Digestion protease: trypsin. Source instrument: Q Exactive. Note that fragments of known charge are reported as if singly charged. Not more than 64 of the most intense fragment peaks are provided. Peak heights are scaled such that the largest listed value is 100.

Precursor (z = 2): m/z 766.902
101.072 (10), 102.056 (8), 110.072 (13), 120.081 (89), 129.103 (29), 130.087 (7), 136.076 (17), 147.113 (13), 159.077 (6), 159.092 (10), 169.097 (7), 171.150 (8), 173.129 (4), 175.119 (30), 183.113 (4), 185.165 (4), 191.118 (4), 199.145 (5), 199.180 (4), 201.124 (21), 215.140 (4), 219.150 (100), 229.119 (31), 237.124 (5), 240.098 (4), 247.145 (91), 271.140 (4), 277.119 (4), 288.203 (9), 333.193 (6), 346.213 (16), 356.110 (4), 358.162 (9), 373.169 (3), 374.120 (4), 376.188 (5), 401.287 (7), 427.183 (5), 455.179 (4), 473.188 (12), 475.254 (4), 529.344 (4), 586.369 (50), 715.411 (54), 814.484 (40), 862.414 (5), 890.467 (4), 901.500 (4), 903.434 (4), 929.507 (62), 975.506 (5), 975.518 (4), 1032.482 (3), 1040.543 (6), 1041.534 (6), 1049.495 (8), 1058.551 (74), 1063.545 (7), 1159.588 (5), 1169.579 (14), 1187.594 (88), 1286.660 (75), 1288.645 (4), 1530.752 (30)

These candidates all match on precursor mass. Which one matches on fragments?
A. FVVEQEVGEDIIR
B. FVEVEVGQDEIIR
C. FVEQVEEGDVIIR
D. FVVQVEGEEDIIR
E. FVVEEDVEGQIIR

(E)
The number of matched b and y ions is 9 for A, 9 for B, 6 for C, 7 for D and 14 for E.

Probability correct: 99%
Explained peaks: 101.072 is immonium Q; 102.056 is immonium E; 120.081 is immonium F; 171.150 is int. VV-CO; 175.119 is y1; 199.145 is int. VV; 201.124 is int. VE-CO; 219.150 is a2; 229.119 is int. VE; 247.145 is b2; 288.203 is y2; 346.213 is b3; 356.110 is int. EED-H2O; 358.162 is int. VEE; 374.120 is int. EED; 401.287 is y3; 473.188 is int. VEED; 475.254 is b4; 529.344 is y4; 586.369 is y5; 715.411 is y6; 814.484 is y7; 929.507 is y8; 1040.543 is y9-H2O; 1058.551 is y9; 1169.579 is y10-H2O; 1187.594 is y10; 1286.660 is y11